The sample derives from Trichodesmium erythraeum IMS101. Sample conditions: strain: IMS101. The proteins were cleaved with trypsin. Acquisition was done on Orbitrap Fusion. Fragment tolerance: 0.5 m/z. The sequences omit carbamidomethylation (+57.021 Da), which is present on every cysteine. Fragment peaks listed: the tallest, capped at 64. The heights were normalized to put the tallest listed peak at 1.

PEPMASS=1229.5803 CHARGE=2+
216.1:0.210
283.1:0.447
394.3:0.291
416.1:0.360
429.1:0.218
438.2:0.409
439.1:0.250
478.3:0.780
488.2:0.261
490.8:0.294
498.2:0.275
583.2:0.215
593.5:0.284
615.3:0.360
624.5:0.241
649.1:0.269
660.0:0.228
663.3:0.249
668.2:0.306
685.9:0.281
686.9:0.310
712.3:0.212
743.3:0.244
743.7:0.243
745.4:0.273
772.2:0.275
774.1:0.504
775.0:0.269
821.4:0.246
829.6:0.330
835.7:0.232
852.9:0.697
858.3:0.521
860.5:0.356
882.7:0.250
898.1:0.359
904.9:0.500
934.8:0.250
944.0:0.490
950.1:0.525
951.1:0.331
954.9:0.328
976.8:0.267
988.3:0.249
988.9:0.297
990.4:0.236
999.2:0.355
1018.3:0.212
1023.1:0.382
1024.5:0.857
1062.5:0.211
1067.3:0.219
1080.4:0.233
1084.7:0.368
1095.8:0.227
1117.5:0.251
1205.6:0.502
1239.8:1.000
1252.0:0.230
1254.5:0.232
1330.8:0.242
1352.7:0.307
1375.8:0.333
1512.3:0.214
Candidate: KAQTGEPFEFDQETLGSDGVFR, highly likely, 90%
Mass error: +0.5 ppm
Protein's organism: Trichodesmium erythraeum
Observed mass: 2457.146 Da
Stretches of unproven order: K1-T4, G5-E6, F8-E9, F10-Q12, E13-S17, G19-R22
Peak annotations:
- 429.1: b4
- 478.3: y4
- 593.5: y5
- 615.3: b6
- 663.3: y6-NH3
- 712.3: b7
- 988.3: b9
- 1062.5: y10-H2O
- 1080.4: y10
- 1117.5: b10-H2O